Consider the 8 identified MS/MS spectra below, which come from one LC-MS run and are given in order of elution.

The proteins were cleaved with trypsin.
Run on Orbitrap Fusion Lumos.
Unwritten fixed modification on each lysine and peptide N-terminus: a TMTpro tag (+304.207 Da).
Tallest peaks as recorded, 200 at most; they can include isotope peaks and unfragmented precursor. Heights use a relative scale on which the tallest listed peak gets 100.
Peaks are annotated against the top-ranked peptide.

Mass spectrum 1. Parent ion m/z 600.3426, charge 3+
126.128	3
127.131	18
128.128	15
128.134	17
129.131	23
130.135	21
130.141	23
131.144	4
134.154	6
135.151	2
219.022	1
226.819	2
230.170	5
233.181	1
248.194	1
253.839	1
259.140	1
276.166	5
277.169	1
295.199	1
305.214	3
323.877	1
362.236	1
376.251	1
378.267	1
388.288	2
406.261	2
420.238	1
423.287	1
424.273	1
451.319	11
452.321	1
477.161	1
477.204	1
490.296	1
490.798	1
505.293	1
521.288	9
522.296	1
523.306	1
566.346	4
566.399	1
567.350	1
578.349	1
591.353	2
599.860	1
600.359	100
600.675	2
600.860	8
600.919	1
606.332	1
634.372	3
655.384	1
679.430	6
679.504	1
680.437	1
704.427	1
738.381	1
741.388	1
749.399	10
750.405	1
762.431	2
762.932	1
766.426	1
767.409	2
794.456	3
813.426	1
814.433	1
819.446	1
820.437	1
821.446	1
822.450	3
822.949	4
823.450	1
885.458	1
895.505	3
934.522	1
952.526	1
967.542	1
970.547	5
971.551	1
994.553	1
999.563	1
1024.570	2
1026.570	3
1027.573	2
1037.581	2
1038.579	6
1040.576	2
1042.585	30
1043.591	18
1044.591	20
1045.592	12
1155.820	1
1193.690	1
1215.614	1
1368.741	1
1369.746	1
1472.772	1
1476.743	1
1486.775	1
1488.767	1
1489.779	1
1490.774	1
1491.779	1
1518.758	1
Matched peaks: 276.17 -> y(2) | 490.30 -> y(6)++ | 1193.69 -> y(8) | 376.25 -> b(1) | 505.29 -> b(2) | 820.44 -> b(5) | 655.38 -> b(7)++ | 762.43 -> b(9)++ | 259.14 -> y(2)-NH3 | 578.35 -> a(3) | 305.21 -> cleaved tag | 126.13 -> reporter ion | 127.13 -> reporter ion | 128.13 -> reporter ion | 128.13 -> reporter ion | 129.13 -> reporter ion | 130.14 -> reporter ion | 130.14 -> reporter ion | 131.14 -> reporter ion | 134.15 -> reporter ion | 135.15 -> reporter ion | 277.17 -> y(2) iso1 | 490.80 -> y(6)++ iso1 | 762.93 -> b(9)++ iso1 | 821.45 -> b(5) iso1
Ranked matches:
#1 AETVDGKVDTR	0.90
Modified residues: only the fixed ones
Elemental formula: C64[13C]14H133N17[15N]4O26

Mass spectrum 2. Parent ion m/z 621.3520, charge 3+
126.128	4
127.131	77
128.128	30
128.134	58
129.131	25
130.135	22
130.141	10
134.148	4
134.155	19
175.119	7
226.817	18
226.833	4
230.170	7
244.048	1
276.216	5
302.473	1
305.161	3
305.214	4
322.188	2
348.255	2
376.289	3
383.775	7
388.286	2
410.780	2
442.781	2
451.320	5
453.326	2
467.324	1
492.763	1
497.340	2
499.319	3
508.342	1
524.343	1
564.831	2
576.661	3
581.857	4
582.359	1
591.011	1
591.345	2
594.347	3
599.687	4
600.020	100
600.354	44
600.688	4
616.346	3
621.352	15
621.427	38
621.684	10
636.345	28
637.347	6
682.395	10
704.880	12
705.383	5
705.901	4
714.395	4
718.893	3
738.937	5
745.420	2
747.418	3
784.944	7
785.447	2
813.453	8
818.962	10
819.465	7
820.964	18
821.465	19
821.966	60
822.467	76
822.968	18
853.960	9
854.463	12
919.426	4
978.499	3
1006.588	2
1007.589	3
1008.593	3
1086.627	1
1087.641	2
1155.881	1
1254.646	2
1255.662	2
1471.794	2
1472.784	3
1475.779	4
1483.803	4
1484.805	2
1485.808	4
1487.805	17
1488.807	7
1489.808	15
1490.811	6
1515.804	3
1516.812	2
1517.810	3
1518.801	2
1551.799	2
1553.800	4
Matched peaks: 175.12 -> y(1) | 322.19 -> y(2) | 636.35 -> y(5) | 978.50 -> y(8) | 705.90 -> y(9)++ | 442.78 -> b(2)++ | 499.32 -> b(3)++ | 714.40 -> b(7)++ | 305.16 -> y(2)-NH3 | 600.02 -> parent-CH4SO+++ | 621.35 -> parent+++ | 305.21 -> cleaved tag | 126.13 -> reporter ion | 127.13 -> reporter ion | 128.13 -> reporter ion | 128.13 -> reporter ion | 129.13 -> reporter ion | 130.14 -> reporter ion | 130.14 -> reporter ion | 134.15 -> reporter ion | 134.16 -> reporter ion | 600.35 -> parent-CH4SO+++ iso1 | 600.69 -> parent-CH4SO+++ iso2 | 621.68 -> parent+++ iso1 | 637.35 -> y(5) iso1
Ranked matches:
#1 M[Oxidation]KLNDSNLFR	0.90
Modified residues: oxidation on M1
Elemental formula: C69[13C]14H138N18[15N]4O23S

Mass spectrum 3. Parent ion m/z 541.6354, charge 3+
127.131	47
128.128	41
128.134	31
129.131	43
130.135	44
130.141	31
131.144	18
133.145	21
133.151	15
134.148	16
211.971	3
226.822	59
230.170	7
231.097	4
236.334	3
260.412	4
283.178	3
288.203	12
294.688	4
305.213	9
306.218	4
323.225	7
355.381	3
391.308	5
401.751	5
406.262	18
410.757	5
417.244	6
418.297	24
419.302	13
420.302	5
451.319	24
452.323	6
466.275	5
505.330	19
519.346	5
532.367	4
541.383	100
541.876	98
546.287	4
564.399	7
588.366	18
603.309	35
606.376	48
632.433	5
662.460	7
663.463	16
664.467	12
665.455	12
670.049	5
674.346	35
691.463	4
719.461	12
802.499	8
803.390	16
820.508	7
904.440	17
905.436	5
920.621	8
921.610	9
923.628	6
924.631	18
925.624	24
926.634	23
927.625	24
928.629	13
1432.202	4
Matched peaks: 288.20 -> y(2) | 417.24 -> y(3) | 546.29 -> y(4) | 603.31 -> y(5) | 674.35 -> y(6) | 803.39 -> y(7) | 904.44 -> y(8) | 406.26 -> b(1) | 505.33 -> b(2) | 606.38 -> b(3) | 719.46 -> b(4) | 820.51 -> b(5) | 588.37 -> b(3)-H2O | 802.50 -> b(5)-H2O | 691.46 -> a(4) | 231.10 -> int(TE) | 305.21 -> cleaved tag | 127.13 -> reporter ion | 128.13 -> reporter ion | 128.13 -> reporter ion | 129.13 -> reporter ion | 130.14 -> reporter ion | 130.14 -> reporter ion | 131.14 -> reporter ion | 133.15 -> reporter ion | 133.15 -> reporter ion | 134.15 -> reporter ion | 306.22 -> cleaved tag iso1 | 905.44 -> y(8) iso1
Ranked matches:
#1 TVTLTEAGEELR	0.99
Modified residues: only the fixed ones
Elemental formula: C63[13C]7H120N16[15N]2O25

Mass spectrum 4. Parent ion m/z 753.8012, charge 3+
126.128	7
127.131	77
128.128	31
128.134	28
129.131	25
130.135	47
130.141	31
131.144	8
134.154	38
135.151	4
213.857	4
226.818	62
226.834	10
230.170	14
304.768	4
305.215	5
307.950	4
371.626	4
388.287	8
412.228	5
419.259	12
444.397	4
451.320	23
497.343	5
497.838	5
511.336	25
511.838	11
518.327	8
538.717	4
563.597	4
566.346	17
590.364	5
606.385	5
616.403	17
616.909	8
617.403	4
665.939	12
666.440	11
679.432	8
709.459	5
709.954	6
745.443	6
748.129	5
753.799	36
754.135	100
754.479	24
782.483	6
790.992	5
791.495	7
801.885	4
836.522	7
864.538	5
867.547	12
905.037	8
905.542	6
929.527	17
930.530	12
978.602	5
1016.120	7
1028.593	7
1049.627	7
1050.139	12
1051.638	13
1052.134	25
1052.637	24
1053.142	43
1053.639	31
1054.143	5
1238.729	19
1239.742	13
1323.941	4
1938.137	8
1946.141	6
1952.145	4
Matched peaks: 451.32 -> y(1) | 566.35 -> y(2) | 679.43 -> y(3) | 929.53 -> y(5) | 1028.59 -> y(6) | 1238.73 -> y(8) | 419.26 -> b(1) | 518.33 -> b(2) | 511.34 -> b(4)++ | 616.40 -> b(6)++ | 665.94 -> b(7)++ | 709.46 -> b(8)++ | 790.99 -> b(9)++ | 905.04 -> b(11)++ | 748.13 -> parent-NH3+++ | 753.80 -> parent+++ | 305.22 -> cleaved tag | 126.13 -> reporter ion | 127.13 -> reporter ion | 128.13 -> reporter ion | 128.13 -> reporter ion | 129.13 -> reporter ion | 130.14 -> reporter ion | 130.14 -> reporter ion | 131.14 -> reporter ion | 134.15 -> reporter ion | 135.15 -> reporter ion | 511.84 -> b(4)++ iso1 | 616.91 -> b(6)++ iso1 | 666.44 -> b(7)++ iso1 | 791.50 -> b(9)++ iso1 | 905.54 -> b(11)++ iso1 | 930.53 -> y(5) iso1 | 1239.74 -> y(8) iso1
Ranked matches:
#1 NVAKPLVSYIDK	0.99
Modified residues: only the fixed ones
Elemental formula: C86[13C]21H178N18[15N]6O27

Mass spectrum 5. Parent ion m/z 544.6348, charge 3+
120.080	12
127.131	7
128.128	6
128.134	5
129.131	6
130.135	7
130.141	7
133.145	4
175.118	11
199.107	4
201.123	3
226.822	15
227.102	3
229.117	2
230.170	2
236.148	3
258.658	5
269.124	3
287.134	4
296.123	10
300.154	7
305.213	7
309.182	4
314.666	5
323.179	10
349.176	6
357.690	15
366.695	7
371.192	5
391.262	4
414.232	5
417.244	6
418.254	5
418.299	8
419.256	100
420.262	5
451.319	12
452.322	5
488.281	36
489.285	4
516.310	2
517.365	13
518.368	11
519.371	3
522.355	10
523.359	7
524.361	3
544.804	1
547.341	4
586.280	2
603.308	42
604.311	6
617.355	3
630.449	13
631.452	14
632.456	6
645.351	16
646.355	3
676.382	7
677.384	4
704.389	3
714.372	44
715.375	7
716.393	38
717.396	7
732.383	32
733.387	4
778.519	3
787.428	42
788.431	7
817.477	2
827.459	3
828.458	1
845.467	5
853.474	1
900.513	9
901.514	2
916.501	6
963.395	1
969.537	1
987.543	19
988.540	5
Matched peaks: 175.12 -> y(1) | 417.24 -> y(3) | 488.28 -> y(4) | 603.31 -> y(5) | 716.39 -> y(6) | 787.43 -> y(7) | 900.51 -> y(8) | 987.54 -> y(9) | 419.26 -> b(1) | 516.31 -> b(2) | 645.35 -> b(3) | 732.38 -> b(4) | 845.47 -> b(5) | 916.50 -> b(6) | 287.13 -> y(2)-NH3 | 586.28 -> y(5)-NH3 | 969.54 -> y(9)-H2O | 714.37 -> b(4)-H2O | 827.46 -> b(5)-H2O | 391.26 -> a(1) | 617.36 -> a(3) | 704.39 -> a(4) | 817.48 -> a(5) | 199.11 -> int(PE-CO) | 201.12 -> int(SL) | 227.10 -> int(PE) | 229.12 -> int(LD) | 300.15 -> int(ALD) | 371.19 -> int(ALDA) | 305.21 -> cleaved tag | 127.13 -> reporter ion | 128.13 -> reporter ion | 128.13 -> reporter ion | 129.13 -> reporter ion | 130.14 -> reporter ion | 130.14 -> reporter ion | 133.15 -> reporter ion | 420.26 -> b(1) iso1 | 489.29 -> y(4) iso1 | 604.31 -> y(5) iso1 | 646.36 -> b(3) iso1 | 715.38 -> b(4)-H2O iso1 | 717.40 -> y(6) iso1 | 733.39 -> b(4) iso1 | 788.43 -> y(7) iso1 | 828.46 -> b(5)-H2O iso1 | 901.51 -> y(8) iso1 | 988.54 -> y(9) iso1
Ranked matches:
#1 NPESLALDAIER	0.99
Modified residues: only the fixed ones
Elemental formula: C64[13C]7H119N17[15N]2O24

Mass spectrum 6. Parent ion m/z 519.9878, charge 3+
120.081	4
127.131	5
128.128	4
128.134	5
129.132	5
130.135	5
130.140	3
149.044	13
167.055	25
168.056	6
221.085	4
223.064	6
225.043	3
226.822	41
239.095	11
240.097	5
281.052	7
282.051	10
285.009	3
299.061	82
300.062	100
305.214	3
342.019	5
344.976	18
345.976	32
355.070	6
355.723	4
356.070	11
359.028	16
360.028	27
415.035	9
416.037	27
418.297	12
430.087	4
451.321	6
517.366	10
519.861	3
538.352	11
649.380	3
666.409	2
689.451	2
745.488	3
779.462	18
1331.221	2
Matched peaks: 451.32 -> y(1) | 538.35 -> y(2) | 666.41 -> y(3) | 418.30 -> b(1) | 517.37 -> b(2) | 779.46 -> b(4) | 649.38 -> y(3)-NH3 | 120.08 -> imm(F) | 305.21 -> cleaved tag | 127.13 -> reporter ion | 128.13 -> reporter ion | 128.13 -> reporter ion | 129.13 -> reporter ion | 130.14 -> reporter ion | 130.14 -> reporter ion
Ranked matches:
#1 LVFDLQSK	0.90
Modified residues: only the fixed ones
Elemental formula: C60[13C]14H122N12[15N]4O19

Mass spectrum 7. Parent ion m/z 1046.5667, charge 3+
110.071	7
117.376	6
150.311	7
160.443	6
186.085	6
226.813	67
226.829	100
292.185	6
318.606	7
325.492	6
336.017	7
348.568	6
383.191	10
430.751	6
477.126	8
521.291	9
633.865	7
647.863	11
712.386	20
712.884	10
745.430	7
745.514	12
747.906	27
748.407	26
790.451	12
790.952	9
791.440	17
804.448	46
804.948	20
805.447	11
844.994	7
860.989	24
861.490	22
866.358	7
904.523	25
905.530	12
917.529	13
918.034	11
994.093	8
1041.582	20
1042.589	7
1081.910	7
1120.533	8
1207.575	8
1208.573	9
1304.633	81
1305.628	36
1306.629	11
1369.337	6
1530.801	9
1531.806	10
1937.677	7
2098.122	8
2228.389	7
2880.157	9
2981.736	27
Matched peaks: 1207.58 -> y(11) | 1304.63 -> y(12) | 1530.80 -> y(14) | 791.44 -> b(4) | 904.52 -> b(5) | 1041.58 -> b(6) | 521.29 -> b(6)++ | 647.86 -> b(9)++ | 712.39 -> b(10)++ | 747.91 -> b(11)++ | 804.45 -> b(12)++ | 860.99 -> b(13)++ | 917.53 -> b(14)++ | 383.19 -> int(PGVE) | 110.07 -> imm(H) | 712.88 -> b(10)++ iso1 | 748.41 -> b(11)++ iso1 | 804.95 -> b(12)++ iso1 | 805.45 -> b(12)++ iso2 | 861.49 -> b(13)++ iso1 | 905.53 -> b(5) iso1 | 918.03 -> b(14)++ iso1 | 1042.59 -> b(6) iso1 | 1208.57 -> y(11) iso1 | 1305.63 -> y(12) iso1 | 1306.63 -> y(12) iso2 | 1531.81 -> y(14) iso1
Ranked matches:
#1 VQQMIHPGVEALLLPSPISVEMSAMR	0.90
Modified residues: only the fixed ones
Elemental formula: C132[13C]7H234N34[15N]2O39S3

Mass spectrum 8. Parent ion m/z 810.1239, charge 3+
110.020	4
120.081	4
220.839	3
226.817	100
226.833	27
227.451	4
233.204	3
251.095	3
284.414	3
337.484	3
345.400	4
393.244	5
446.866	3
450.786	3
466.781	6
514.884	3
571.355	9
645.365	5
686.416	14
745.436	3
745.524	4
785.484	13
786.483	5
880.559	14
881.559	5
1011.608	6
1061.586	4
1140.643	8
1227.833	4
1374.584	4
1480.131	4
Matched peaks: 571.36 -> y(5) | 880.56 -> y(8) | 1011.61 -> y(9) | 1140.64 -> y(10) | 686.42 -> b(4) | 785.48 -> b(5) | 1061.59 -> b(7) | 120.08 -> imm(F) | 786.48 -> b(5) iso1 | 881.56 -> y(8) iso1
Ranked matches:
#1 GPLNVFENIEMPLVPVLSR	0.90
Modified residues: only the fixed ones
Elemental formula: C105[13C]7H183N25[15N]2O30S